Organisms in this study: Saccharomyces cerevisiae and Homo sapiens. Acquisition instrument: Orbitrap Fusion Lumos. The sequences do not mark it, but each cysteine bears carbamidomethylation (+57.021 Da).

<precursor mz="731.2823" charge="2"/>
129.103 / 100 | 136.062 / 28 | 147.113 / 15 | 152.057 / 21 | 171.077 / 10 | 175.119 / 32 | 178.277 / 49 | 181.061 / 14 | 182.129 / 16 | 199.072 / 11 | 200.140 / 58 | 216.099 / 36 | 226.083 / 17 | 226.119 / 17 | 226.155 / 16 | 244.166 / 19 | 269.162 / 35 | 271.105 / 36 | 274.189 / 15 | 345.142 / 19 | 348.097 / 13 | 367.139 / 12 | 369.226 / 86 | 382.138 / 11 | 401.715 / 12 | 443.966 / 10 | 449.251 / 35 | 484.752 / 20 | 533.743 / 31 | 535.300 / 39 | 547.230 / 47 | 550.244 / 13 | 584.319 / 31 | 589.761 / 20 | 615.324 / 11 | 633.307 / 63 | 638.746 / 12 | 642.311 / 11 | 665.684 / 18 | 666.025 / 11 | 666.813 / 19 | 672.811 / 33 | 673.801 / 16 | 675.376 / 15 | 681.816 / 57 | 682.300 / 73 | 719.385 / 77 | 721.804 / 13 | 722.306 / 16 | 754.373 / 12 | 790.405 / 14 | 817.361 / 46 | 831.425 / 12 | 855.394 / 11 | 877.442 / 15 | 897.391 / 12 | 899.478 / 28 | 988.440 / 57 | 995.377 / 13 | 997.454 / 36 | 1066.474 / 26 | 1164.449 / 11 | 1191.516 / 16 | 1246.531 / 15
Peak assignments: y3 (369.226), y7-H3PO4 (719.385), parent-H3PO4(2+) (682.300), b2 (200.140), b5-H3PO4 (547.230), y7 (817.361), y5-H3PO4 (535.300), y9-H3PO4 (997.454), b3-H3PO4 (269.162), y1 (175.119), b2-H2O (182.129), b3 (367.139), y10-H3PO4 (1164.449)
Ranked matches:
1. AKS(+79.97)PT(+79.97)PSPS(+79.97)PPR | strong, 95%
Elemental formula: C53H91N16O26P3
Theoretical neutral mass: 1460.5503 Da
Intensity explained: 33%
Neutral mass: 1460.550 Da
Order taken from the database: A1-K2, P4-T5, P6-S9